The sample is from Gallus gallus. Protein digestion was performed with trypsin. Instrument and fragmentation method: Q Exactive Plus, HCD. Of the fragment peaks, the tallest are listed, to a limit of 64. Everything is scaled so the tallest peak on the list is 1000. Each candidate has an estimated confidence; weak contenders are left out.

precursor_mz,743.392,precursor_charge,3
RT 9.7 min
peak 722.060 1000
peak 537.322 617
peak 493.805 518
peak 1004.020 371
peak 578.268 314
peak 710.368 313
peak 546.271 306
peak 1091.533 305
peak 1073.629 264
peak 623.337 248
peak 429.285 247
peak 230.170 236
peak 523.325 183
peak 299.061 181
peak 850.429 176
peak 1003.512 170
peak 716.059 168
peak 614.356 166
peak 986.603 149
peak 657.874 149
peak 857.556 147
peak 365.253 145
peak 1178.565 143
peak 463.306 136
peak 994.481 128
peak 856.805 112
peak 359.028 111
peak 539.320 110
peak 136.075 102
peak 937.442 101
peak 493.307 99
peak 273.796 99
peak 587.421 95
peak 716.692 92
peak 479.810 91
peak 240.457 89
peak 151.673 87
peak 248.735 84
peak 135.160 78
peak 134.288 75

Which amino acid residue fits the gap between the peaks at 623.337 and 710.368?
Measured gap 87.031 versus residue mass 87.032: a match to serine (S).

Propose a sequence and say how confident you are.
1. (+229.16)-K(+229.16)AAQESPGSGM(+15.99)SC(+57.02)SK(+229.16) - 0.99

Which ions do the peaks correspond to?
| m/z | ion |
|---|---|
| 230.170 | whole tag |
| 365.253 | b3++ |
| 429.285 | b4++ |
| 463.306 | y2+ |
| 493.805 | b5++ |
| 537.322 | b6++ |
| 546.271 | y9-CH4SO++ |
| 578.268 | y9++ |
| 587.421 | b1+ |
| 614.356 | b8++ |
| 623.337 | y3+ |
| 657.874 | b9++ |
| 710.368 | y4+ |
| 722.060 | precursor-CH4SO+++ |
| 850.429 | y6-CH4SO+ |
| 857.556 | b4+ |
| 986.603 | b5+ |
| 994.481 | y8-CH4SO+ |
| 1073.629 | b6+ |
| 1091.533 | y9-CH4SO+ |
| 1178.565 | y10-CH4SO+ |

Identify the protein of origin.
NADB-LER1 (NADB-LER1, F1NFS8), residues 137 to 151 (shared; other genes: 1).

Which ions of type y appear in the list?
y2, y3, y4 and y9.

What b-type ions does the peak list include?
b1, b3, b4, b5, b6, b8 and b9.